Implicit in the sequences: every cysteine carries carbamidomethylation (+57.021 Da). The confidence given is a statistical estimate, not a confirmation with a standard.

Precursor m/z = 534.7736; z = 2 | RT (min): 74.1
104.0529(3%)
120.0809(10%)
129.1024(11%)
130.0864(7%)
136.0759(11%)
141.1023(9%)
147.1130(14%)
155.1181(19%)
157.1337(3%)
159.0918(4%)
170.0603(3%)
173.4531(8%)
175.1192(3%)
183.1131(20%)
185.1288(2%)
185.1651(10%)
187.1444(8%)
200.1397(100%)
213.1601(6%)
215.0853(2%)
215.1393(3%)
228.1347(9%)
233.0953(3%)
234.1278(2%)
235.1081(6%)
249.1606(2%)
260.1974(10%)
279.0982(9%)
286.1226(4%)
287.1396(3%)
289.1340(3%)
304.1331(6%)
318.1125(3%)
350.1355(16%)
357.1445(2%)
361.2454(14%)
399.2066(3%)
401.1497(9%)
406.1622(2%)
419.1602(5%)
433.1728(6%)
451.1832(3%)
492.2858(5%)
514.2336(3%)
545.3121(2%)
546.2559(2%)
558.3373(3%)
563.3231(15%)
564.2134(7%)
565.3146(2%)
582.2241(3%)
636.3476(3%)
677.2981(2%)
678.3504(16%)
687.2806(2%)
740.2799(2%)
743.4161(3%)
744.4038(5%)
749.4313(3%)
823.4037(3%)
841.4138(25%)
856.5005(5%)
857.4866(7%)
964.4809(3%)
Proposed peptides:
1. NIYDAMTIK (99%)
Molecular formula: C47H77N11O15S; Calculated monoisotopic mass: 1067.5321 Da; Explained intensity: 61%; Backbone bonds with an ion: 7 of 8; Protein: Urocanate hydratase (hutU, D5RDU2); Residues whose order the peaks leave open: N1-I2
Ions assigned:
- y1+ +K, 147.1130
- y2+ +I, 260.1974
- y3+ +T, 361.2454
- y4+ +M, 492.2858
- y5+ +A, 563.3231
- y6+ +D, 678.3504
- y7+ +Y, 841.4138
- b2+ +NI, 228.1347
- y1-H2O+, 129.1024
- y1-NH3+, 130.0864
- y5-H2O+, 545.3121
- y7-H2O+, 823.4037
- a2+, 200.1397
- int(TI-CO), 187.1444
- int(MT-H2O), 215.0853
- int(TI), 215.1393
- int(MT), 233.0953
- int(YD), 279.0982
- int(AMT-H2O), 286.1226
- int(AMT), 304.1331
- int(DAM), 318.1125
- int(YDA), 350.1355
- int(DAMT), 419.1602
- imm M, 104.0529
- imm Y, 136.0759

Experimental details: Sample from Fusobacterium nucleatum subsp. nucleatum ATCC 23726. Conditions of this sample: strain: ATCC 23726; material: cells; genome: NZ_CP028109.1. The peptides result from digestion with trypsin. Spectra from Orbitrap Fusion, fragmentation method HCD.